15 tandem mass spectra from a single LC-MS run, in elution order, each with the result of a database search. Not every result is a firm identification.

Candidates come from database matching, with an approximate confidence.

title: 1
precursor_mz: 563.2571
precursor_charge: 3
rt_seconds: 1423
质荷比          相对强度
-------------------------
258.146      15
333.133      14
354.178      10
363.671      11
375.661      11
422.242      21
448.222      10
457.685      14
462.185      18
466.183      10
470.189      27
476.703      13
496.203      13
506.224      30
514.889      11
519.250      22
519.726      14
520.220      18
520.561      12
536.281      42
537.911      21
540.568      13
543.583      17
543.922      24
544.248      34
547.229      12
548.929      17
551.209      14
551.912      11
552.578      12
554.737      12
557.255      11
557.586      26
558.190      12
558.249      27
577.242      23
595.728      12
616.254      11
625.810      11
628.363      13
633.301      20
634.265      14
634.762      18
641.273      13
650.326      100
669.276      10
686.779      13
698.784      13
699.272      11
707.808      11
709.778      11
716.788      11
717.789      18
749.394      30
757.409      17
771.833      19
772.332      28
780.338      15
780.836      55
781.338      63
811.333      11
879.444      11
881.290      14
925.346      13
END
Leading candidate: KKELEEEVNNFQK and an iron(III) ion in place of three protons (+52.911 Da), position not fixed by the fragments - high
Protein: Septin-11 (SEPTIN11, Q9NVA2); Protein positions: 385-397; Neutral mass: 1686.749 Da
Fragment matches: 258.146 is y2-NH3; 422.242 is y3; 466.183 is y7 2+; 470.189 is b7 2+; 519.250 is y4-NH3; 519.726 is b8 2+; 520.561 is y12 3+; 536.281 is y4; 557.255 is precursor-H2O 3+; 557.586 is precursor-NH3 3+; 628.363 is b5; 633.301 is y5-NH3; 650.326 is y5; 698.784 is b11-NH3 2+; 749.394 is y6; 757.409 is b6; 771.833 is y12-NH3 2+; 772.332 is y12-NH3 2+ isotope; 780.338 is y12 2+

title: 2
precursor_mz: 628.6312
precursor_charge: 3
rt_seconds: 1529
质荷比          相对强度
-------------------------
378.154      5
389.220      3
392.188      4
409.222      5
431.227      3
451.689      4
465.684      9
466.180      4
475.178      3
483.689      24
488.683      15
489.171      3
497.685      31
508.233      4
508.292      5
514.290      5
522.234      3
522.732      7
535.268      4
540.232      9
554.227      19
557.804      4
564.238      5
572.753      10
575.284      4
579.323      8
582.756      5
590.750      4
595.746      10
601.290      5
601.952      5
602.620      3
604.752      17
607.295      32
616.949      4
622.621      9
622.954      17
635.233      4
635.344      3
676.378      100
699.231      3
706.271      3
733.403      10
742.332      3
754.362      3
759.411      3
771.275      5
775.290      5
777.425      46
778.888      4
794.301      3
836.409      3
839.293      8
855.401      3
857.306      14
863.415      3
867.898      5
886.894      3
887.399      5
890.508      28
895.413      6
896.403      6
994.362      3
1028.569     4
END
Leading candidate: (fo)-HNNC(pam)MASHLTPAVYAR - moderate
Neutral mass: 1882.872 Da
Fragment matches: 389.220 is y7 2+; 392.188 is y3-NH3; 409.222 is y3; 431.227 is internal PAVY; 488.683 is b8-H2O 2+; 489.171 is b8-NH3 2+; 497.685 is b8 2+; 508.292 is y4; 514.290 is y9 2+; 554.227 is b9 2+; 557.804 is y10 2+; 579.323 is y5; 595.746 is b10-H2O 2+; 604.752 is b10 2+; 622.621 is precursor-H2O 3+; 622.954 is precursor-NH3 3+; 676.378 is y6; 699.231 is b5; 759.411 is y7-H2O; 777.425 is y7; 839.293 is b7-H2O; 857.306 is b7; 890.508 is y8; 994.362 is b8

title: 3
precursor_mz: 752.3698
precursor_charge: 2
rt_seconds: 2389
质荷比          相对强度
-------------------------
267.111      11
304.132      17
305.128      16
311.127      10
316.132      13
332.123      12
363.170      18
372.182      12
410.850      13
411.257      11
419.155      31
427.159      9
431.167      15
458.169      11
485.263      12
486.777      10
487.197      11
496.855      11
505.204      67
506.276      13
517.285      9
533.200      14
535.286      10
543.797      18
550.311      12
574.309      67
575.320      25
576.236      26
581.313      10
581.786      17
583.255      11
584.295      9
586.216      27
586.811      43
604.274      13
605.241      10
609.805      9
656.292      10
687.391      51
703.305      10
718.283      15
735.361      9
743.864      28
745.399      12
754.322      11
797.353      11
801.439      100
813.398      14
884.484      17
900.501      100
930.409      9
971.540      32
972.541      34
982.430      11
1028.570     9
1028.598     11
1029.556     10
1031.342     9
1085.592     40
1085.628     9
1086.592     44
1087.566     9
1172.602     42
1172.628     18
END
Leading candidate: D(-h2o)AYSGGAVNLYHVR - high
Share of listed intensity explained: 58%; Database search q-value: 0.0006; Protein: Proteasome subunit beta type-5 (PSMB5, P28074); Protein positions: 226-239; Neutral mass: 1502.725 Da; Order not shown by the fragments: D1-Y3, Y11-R14
Fragment matches: 304.132 is a3; 332.123 is b3; 419.155 is b4; 458.169 is b5-H2O; 505.204 is a6; 506.276 is y9-NH3 2+; 533.200 is b6; 574.309 is y4; 586.216 is b7-H2O; 586.811 is y11 2+; 687.391 is y5; 703.305 is b8; 743.864 is precursor-NH3 2+; 801.439 is y6; 900.501 is y7; 971.540 is y8; 972.541 is y8 isotope; 1028.570 is y9; 1085.592 is y10; 1086.592 is y10 isotope; 1172.628 is y11

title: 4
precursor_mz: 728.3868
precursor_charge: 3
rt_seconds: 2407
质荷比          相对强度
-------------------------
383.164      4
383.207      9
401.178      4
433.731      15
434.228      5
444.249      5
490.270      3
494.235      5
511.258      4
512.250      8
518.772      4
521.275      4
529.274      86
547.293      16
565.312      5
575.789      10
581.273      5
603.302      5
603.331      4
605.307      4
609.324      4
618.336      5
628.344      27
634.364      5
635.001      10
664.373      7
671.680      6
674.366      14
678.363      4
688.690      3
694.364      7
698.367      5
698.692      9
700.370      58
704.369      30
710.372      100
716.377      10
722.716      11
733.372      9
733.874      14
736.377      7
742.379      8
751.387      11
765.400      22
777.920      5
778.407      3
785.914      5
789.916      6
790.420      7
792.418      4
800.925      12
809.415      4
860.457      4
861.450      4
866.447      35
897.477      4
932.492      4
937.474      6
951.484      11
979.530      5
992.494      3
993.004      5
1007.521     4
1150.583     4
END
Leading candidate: VQSK(hex)IGSLDNITHVPGGGNK - very low
Neutral mass: 2182.139 Da
Fragment matches: 383.207 is y8 2+; 433.731 is y9 2+; 490.270 is y10 2+; 512.250 is y6-NH3; 529.274 is y6; 547.293 is y11 2+; 605.307 is b4; 628.344 is y7; 722.716 is precursor-NH3 3+; 733.372 is y15 2+; 733.874 is y15 2+ isotope; 765.400 is y8; 778.407 is b13 2+; 789.916 is y16 2+; 790.420 is y16 2+ isotope; 866.447 is y9; 979.530 is y10

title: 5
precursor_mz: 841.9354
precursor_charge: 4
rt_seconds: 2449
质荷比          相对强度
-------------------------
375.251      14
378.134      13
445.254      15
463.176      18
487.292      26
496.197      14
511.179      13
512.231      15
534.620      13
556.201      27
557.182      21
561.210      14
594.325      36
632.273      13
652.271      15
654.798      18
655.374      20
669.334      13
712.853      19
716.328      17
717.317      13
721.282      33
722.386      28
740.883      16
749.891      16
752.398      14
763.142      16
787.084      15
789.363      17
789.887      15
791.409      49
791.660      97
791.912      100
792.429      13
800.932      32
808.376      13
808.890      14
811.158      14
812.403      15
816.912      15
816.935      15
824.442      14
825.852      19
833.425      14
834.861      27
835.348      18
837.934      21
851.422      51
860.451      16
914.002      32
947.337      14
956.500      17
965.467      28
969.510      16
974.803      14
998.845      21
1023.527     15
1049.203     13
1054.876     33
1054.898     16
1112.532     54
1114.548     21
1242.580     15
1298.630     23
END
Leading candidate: unidentified
Neutral mass: 3363.712 Da

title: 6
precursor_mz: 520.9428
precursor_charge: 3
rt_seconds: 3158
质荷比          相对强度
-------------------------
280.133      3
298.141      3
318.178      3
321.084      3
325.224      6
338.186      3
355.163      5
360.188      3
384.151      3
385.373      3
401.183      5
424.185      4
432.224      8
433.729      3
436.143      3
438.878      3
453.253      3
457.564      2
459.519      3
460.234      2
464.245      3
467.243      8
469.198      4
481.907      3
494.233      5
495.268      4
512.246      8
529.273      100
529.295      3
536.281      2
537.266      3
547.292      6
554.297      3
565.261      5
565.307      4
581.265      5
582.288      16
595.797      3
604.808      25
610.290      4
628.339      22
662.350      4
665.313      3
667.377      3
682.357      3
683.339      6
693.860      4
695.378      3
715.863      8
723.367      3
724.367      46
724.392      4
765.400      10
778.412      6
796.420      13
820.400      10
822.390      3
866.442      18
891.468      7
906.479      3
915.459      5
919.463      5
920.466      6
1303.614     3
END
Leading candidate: IGS(-h2o)LDNITHVPGGGNK - moderate; or IGSLD(-h2o)NITHVPGGGNK - very low
Protein: Microtubule-associated protein tau (MAPT, P10636); Protein positions: 671-686; Neutral mass: 1559.807 Da
Fragment matches (best match): 298.141 is internal S(-h2o)LD; 318.178 is y3; 355.163 is internal GS(-h2o)LD; 432.224 is y5; 433.729 is y9 2+; 467.243 is b9 2+; 512.246 is y6-NH3; 529.273 is y6; 547.292 is y11 2+; 554.297 is a6; 565.261 is b6-NH3; 565.307 is b11 2+; 582.288 is b6; 595.797 is y12-H2O 2+; 604.808 is y12 2+; 628.339 is y7; 667.377 is a7; 695.378 is b7; 715.863 is y15-NH3 2+; 724.367 is y15 2+; 765.400 is y8; 778.412 is b8-H2O; 796.420 is b8; 866.442 is y9; 915.459 is b9-H2O

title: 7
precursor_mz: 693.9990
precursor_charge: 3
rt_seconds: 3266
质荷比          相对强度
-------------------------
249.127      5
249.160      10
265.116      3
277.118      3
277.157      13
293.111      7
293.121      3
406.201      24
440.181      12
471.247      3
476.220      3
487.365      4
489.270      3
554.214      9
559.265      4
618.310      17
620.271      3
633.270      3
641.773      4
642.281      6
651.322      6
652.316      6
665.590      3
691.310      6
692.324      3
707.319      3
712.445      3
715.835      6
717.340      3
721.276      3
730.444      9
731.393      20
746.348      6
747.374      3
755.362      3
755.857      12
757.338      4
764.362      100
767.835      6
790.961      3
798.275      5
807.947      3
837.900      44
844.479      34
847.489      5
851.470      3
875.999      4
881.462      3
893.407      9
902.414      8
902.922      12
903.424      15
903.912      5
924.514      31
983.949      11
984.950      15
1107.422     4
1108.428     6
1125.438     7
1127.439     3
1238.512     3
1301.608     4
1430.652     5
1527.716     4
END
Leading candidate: IYEFPET(-h2o)DDEEENKLVK - very low; or IYEFPETD(-h2o)DEEENKLVK - very low; or IYEFPETDD(-h2o)EEENKLVK - very low; or IYEFPETDDEE(-h2o)ENKLVK - very low
Neutral mass: 2078.975 Da
Fragment matches (best match): 249.160 is a2; 265.116 is internal YE-CO; 277.118 is internal EF; 277.157 is b2; 293.111 is internal YE; 406.201 is b3; 440.181 is internal YEF; 487.365 is y4; 651.322 is y11 2+; 707.319 is y12-NH3 2+; 712.445 is y6-H2O; 715.835 is y12 2+; 730.444 is y6; 755.362 is y13-H2O 2+; 755.857 is y13-NH3 2+; 764.362 is y13 2+; 837.900 is y14 2+; 893.407 is y15-H2O 2+; 902.414 is y15 2+; 902.922 is y15 2+ isotope; 903.424 is y15 2+ 2nd isotope; 983.949 is y16 2+; 1301.608 is y11; 1430.652 is y12; 1527.716 is y13

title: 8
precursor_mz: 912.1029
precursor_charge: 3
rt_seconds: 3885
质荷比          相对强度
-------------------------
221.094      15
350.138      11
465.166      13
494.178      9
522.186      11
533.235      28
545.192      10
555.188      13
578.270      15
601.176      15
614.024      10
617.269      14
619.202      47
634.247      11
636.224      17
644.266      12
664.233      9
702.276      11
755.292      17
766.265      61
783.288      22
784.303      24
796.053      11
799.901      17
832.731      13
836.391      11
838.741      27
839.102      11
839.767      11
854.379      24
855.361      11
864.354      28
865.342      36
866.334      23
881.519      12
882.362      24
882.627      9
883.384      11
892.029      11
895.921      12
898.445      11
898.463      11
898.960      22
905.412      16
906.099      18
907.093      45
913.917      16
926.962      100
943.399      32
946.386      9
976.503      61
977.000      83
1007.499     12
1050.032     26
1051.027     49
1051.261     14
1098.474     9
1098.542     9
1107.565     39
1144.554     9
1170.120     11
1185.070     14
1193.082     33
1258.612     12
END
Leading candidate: GYEN(deam)GNFVGPTIISNVKPNM(ox)TC(pam)YK - high
Share of listed intensity explained: 53%; Protein: Methylmalonate-semialdehyde/malonate-semialdehyde dehydrogenase [acylating], mitochondrial (ALDH6A1, Q02252); Protein positions: 392-415; Neutral mass: 2733.287 Da; Order not shown by the fragments: G1-Y2, P10-K17, P18-K24
Fragment matches: 221.094 is b2; 350.138 is b3; 465.166 is b4; 522.186 is b5; 619.202 is b6-NH3; 636.224 is b6; 766.265 is b7-NH3; 783.288 is b7; 838.741 is y22 3+; 864.354 is b8-H2O; 865.342 is b8-NH3; 882.362 is b8; 898.463 is y15 2+; 898.960 is y15 2+ isotope; 906.099 is precursor-H2O 3+; 926.962 is y16 2+; 943.399 is y7; 976.503 is y17 2+; 977.000 is y17 2+ isotope; 1007.499 is y8-CH4SO; 1050.032 is y18 2+; 1098.542 is y19-NH3 2+; 1193.082 is y21 2+

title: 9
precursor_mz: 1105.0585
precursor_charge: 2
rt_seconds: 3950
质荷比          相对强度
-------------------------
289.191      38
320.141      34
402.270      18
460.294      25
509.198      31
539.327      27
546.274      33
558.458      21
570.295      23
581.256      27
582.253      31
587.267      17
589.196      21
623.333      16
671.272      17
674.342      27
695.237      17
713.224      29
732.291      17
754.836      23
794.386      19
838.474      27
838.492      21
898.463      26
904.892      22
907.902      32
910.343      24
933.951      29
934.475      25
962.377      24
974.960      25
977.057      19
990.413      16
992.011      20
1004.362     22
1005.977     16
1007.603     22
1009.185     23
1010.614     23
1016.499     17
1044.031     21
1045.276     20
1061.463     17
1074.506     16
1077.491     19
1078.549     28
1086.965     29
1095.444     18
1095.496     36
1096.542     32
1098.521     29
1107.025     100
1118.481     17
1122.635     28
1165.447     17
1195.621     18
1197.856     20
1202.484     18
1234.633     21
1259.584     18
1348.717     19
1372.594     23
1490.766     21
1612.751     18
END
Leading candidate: GGIDINTC(pam)NQN(deam)GLNALHLAAK - moderate
Neutral mass: 2208.102 Da
Fragment matches: 289.191 is y3; 402.270 is y4; 539.327 is y5; 570.295 is b6; 674.342 is y13-NH3 2+; 1007.603 is y10; 1096.542 is precursor-NH3 2+; 1122.635 is y11; 1372.594 is b13

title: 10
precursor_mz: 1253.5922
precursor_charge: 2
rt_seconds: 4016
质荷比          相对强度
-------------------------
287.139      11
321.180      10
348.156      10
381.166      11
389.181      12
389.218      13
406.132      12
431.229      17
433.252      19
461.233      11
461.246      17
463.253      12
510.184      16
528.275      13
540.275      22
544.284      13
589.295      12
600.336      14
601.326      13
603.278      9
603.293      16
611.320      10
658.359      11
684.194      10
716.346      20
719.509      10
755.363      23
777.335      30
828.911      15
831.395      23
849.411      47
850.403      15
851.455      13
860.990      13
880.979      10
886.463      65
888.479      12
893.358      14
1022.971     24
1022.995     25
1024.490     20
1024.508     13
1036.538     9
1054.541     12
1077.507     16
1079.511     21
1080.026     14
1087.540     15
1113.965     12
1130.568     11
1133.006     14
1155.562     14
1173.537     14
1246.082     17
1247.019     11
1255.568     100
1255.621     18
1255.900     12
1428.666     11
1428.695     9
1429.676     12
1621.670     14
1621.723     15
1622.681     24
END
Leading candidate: not identified
Neutral mass: 2505.170 Da

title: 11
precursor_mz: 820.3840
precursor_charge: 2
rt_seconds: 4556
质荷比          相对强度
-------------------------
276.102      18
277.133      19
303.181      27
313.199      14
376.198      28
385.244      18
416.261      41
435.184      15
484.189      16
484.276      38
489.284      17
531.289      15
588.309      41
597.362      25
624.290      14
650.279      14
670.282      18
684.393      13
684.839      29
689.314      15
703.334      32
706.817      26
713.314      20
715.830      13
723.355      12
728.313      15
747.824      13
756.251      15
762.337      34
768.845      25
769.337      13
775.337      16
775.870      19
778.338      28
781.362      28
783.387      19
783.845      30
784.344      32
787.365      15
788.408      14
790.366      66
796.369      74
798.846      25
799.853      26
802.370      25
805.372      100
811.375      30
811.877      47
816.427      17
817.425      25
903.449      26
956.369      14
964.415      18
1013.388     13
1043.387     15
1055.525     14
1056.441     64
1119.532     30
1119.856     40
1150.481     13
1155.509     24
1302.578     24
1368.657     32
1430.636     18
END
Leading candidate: LAVEALSSLDGDLAGR with an iron(III) ion in place of three protons (+52.911 Da) (unlocalised) - high
Protein: Creatine kinase B-type (CKB, P12277); Protein positions: 157-172; Neutral mass: 1638.753 Da
Fragment matches: 303.181 is y3; 416.261 is y4; 484.276 is b5; 531.289 is y5; 588.309 is y6; 597.362 is b6; 670.282 is y13-NH3 2+; 684.393 is b7; 728.313 is y14 2+; 756.251 is y7; 811.375 is precursor-H2O 2+; 811.877 is precursor-NH3 2+; 956.369 is y9; 1043.387 is y10

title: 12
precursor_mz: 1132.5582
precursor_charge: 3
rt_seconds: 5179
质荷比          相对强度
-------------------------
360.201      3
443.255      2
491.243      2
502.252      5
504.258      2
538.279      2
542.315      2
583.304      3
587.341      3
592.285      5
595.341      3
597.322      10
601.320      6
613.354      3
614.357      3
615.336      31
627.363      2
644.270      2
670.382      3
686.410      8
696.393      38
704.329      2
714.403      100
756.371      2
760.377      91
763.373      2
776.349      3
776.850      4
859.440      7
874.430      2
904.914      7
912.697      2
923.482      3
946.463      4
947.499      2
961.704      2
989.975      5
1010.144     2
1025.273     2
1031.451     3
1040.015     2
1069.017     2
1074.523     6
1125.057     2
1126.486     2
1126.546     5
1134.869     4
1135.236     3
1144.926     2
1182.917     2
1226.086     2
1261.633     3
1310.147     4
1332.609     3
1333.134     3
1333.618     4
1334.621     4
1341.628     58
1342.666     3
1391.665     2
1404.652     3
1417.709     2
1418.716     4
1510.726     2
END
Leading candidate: ATLTDLVPGTEYGVGISAVM(ox)N(deam)SQQSVPATMNAR - moderate; or ATLTDLVPGTEYGVGISAVM(ox)NSQ(deam)QSVPATMNAR - very low
Protein: Tenascin-R (TNR, Q92752); Protein positions: 651-683; Neutral mass: 3394.653 Da
Fragment matches (best match): 360.201 is y3; 491.243 is y4; 502.252 is b5; 587.341 is a6; 592.285 is y5; 597.322 is b6-H2O; 615.336 is b6; 686.410 is a7; 696.393 is b7-H2O; 714.403 is b7; 760.377 is y7; 776.349 is y14 2+; 776.850 is y14 2+ isotope; 859.440 is y8; 904.914 is y17 2+; 946.463 is y9; 989.975 is y19 2+; 1074.523 is y10; 1126.546 is precursor-H2O 3+; 1261.633 is b12; 1332.609 is y26-H2O 2+; 1333.134 is y26-NH3 2+; 1341.628 is y26 2+; 1404.652 is y13; 1417.709 is b14

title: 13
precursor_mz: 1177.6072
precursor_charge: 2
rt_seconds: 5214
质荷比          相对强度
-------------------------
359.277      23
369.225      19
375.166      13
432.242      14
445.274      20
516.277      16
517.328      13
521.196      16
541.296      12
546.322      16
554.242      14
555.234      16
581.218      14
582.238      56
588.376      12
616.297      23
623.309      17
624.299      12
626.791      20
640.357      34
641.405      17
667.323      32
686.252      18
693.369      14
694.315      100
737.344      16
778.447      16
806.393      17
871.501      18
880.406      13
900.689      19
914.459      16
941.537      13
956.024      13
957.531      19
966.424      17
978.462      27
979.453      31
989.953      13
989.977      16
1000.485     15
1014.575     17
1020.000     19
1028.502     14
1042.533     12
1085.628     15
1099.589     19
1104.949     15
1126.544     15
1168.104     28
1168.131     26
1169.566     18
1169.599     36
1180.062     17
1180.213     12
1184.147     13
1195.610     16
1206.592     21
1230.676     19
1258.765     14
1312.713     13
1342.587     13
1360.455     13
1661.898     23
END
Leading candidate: (fo)-EQASHLGGAVFSGAGNIAAATGLVK - very low
Neutral mass: 2353.200 Da
Fragment matches: 517.328 is y5; 588.376 is y6; 694.315 is b6; 956.024 is y21 2+; 978.462 is b10; 1085.628 is y12

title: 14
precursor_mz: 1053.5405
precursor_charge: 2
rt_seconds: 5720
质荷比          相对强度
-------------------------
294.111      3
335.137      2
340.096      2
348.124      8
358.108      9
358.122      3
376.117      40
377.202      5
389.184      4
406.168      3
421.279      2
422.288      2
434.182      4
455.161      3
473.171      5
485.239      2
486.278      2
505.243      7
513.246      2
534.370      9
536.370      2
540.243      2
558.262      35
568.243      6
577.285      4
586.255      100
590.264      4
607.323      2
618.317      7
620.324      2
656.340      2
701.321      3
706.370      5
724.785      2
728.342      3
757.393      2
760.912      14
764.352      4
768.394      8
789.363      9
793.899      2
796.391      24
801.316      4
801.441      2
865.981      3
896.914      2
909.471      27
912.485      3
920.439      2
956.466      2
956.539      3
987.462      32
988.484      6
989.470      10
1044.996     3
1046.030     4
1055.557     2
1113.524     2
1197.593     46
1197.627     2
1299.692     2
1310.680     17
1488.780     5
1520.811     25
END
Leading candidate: (fo)-MESPIPILPLPTPDAETEK - high
Share of listed intensity explained: 75%; Protein: Septin-5 (SEPTIN5, Q99719); Protein positions: 325-343; Neutral mass: 2105.066 Da; Order not shown by the fragments: M1-S3, P6-I7, P9-L10, P11-T12, P13-D14, A15-E16, T17-K19
Fragment matches: 348.124 is a3; 358.108 is b3-H2O; 376.117 is b3; 377.202 is y3; 421.279 is internal PIPI; 455.161 is b4-H2O; 473.171 is b4; 558.262 is a5; 568.243 is b5-H2O; 577.285 is y5; 586.255 is b5; 760.912 is y14 2+; 768.394 is a7; 789.363 is y7; 796.391 is b7; 865.981 is y16 2+; 909.471 is b8; 987.462 is y9; 1197.593 is y11; 1299.692 is b12-H2O; 1310.680 is y12; 1520.811 is y14

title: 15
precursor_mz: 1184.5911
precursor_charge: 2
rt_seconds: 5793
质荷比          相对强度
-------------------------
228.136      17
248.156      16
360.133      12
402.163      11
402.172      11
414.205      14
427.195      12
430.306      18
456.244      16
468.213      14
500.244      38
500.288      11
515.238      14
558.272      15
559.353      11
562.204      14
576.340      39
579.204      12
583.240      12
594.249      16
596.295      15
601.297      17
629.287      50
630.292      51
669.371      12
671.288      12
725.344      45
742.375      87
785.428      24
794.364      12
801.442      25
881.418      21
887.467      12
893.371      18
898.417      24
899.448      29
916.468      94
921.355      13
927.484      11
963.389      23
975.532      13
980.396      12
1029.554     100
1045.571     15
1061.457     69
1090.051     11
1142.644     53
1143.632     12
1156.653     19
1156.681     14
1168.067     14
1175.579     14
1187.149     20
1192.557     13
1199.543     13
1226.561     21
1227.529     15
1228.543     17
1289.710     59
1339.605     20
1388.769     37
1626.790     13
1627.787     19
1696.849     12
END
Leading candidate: NLSNAEIC(triox)SVFLLDQNELVAK - high
Share of listed intensity explained: 58%; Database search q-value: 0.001; Protein: cGMP-dependent 3',5'-cyclic phosphodiesterase (PDE2A, O00408); Protein positions: 423-443; Neutral mass: 2367.168 Da; Order not shown by the fragments: N1-L2, S3-A5, Q15-N16, L18-K21
Fragment matches: 228.136 is b2; 402.163 is internal SNAE; 430.306 is y4; 456.244 is internal NELV; 500.244 is b5; 559.353 is y5; 629.287 is b6; 725.344 is b7-NH3; 742.375 is b7; 801.442 is y7; 893.371 is b8; 899.448 is y8-NH3; 916.468 is y8; 963.389 is b9-NH3; 980.396 is b9; 1029.554 is y9; 1061.457 is b10-H2O; 1142.644 is y10; 1175.579 is precursor-H2O 2+; 1289.710 is y11; 1339.605 is b12; 1388.769 is y12; 1626.790 is y14; 1627.787 is y14 isotope

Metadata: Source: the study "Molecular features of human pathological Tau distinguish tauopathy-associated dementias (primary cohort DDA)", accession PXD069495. The sample comes from Homo sapiens. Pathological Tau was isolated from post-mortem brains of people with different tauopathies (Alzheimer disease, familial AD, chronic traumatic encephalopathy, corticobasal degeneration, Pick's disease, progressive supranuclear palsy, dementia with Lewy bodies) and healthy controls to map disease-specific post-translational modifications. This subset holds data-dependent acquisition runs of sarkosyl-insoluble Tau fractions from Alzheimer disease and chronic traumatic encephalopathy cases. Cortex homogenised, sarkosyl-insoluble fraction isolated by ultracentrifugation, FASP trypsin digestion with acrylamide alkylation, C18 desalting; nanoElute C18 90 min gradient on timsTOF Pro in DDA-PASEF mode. Conditions of this sample: material: cerebral cortex; clinical group: chronic traumatic encephalopathy; extract: sarkosyl-insoluble fraction. Digestion protease: trypsin. Analysis was carried out on timsTOF Pro.